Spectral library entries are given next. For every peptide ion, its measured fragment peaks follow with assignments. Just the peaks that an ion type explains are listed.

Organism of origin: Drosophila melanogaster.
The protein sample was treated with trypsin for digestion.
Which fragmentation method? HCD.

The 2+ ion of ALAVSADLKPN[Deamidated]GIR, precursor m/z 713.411
143.118 75 internal AV-28
157.109 26 y1-18
157.134 177 a2
158.093 30 y1-17
171.113 62 internal AV
175.120 338 y1
185.129 308 b2
187.109 30 internal VS
213.088 56 internal PN[Deamidated]
229.119 23 internal DL
256.167 373 b3
258.146 36 internal AVS
271.178 22 y2-17
274.104 37 internal SAD
284.197 32 internal LAV
288.205 38 y2
300.156 37 internal ADL
327.240 74 a4
341.184 23 internal KPN[Deamidated]
345.226 999 y3
355.235 58 b4
383.193 74 internal PN[Deamidated]GI
387.187 30 internal SADL
424.256 22 b5-18
442.239 22 y4-18
442.269 26 b5
460.254 118 y4
536.295 33 y10^2
540.279 289 y5-17
557.306 463 y5
585.830 33 y11^2
621.347 58 y12^2
628.331 51 b7
798.486 120 y7
913.515 142 y8
984.551 99 y9
1071.585 418 y10
1170.653 88 y11
1241.683 67 y12
Confidence in the match: 0.99